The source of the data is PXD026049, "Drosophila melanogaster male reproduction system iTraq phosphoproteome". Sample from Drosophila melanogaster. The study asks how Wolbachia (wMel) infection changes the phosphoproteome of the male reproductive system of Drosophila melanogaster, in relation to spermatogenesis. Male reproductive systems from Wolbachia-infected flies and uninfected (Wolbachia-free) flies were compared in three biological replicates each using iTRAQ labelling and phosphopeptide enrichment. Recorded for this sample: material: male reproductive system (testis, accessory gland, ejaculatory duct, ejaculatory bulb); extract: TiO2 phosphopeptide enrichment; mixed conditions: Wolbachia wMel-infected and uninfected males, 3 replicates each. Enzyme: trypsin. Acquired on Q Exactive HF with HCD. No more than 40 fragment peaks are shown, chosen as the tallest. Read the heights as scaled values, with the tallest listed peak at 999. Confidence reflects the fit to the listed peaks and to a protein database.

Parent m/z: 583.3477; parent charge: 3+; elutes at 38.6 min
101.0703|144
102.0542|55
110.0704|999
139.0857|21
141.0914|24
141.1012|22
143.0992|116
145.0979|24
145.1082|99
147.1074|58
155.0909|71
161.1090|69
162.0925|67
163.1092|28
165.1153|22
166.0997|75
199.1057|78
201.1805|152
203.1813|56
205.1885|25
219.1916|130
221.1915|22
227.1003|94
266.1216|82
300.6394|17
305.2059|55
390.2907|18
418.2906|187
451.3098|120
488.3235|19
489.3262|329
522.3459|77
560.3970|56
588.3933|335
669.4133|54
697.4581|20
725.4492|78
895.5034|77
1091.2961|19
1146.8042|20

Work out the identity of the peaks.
[(451.3098, "y1"), (522.3459, "y2"), (669.4133, "y3"), (895.5034, "y5"), (418.2906, "b1"), (489.3262, "b2"), (588.3933, "b3"), (725.4492, "b4"), (560.3970, "a3"), (697.4581, "a4"), (199.1057, "internal PE-28"), (227.1003, "internal PE"), (266.1216, "internal HQ"), (101.0703, "imm(Q)"), (102.0542, "imm(E)"), (110.0704, "imm(H)"), (305.2059, "cleaved tag")]

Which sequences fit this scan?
{"(itraq8)-IAVHQPEFAK(itraq8)": "confident"}

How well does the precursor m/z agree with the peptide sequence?
Referenced to the computed m/z of 583.3487, the error is -1.7 ppm.

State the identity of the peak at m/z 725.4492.
m/z 725.4492 is identified as b4, representing the first 4 residues (IAVH), charge 1+.

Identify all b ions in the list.
b1, b2, b3 and b4.

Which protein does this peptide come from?
1-Cys peroxiredoxin (Prx6c, Q9GPQ0), residues 50 to 59; number of other genes with the same peptide: 3.